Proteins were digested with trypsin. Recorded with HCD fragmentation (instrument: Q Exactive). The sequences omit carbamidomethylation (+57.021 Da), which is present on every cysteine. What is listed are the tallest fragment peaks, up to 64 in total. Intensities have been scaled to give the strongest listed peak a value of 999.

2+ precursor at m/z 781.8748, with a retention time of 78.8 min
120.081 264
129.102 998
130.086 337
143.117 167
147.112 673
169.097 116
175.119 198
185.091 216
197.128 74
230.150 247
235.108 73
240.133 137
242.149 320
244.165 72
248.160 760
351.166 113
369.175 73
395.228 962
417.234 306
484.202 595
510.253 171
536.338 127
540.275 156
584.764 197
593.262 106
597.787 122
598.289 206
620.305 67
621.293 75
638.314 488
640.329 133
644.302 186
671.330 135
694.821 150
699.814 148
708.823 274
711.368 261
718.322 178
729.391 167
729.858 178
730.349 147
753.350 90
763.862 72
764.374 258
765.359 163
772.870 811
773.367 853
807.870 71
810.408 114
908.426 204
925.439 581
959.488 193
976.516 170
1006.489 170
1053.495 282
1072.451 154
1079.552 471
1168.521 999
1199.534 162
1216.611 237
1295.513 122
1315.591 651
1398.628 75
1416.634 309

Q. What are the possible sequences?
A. (pyro)-QKEDAVRDQDFTK
ID confidence: 98%
Alternatives: none in contention

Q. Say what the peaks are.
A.
  120.081 Imm-F
  129.102 y1-H2O
  130.086 y1-NH3
  147.112 y1
  230.150 y2-H2O
  240.133 b2
  248.160 y2
  351.166 b3-H2O
  369.175 b3
  395.228 y3
  484.202 b4
  510.253 y4
  540.275 y9++
  584.764 b10++
  597.787 y10++
  620.305 y5-H2O
  621.293 y5-NH3
  638.314 y5
  699.814 b12-H2O++
  708.823 b12++
  772.870 precursor-H2O++
  773.367 precursor-NH3++
  810.408 b7
  925.439 b8
  1053.495 b9
  1079.552 y9
  1168.521 b10
  1315.591 b11
  1398.628 b12-H2O
  1416.634 b12

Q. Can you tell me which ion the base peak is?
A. You are looking at b10 at m/z 1168.521, which corresponds to the first 10 residues (QKEDAVRDQD), charge 1+.

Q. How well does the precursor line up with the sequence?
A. The computed m/z is 781.8759; the error is therefore -1.4 ppm.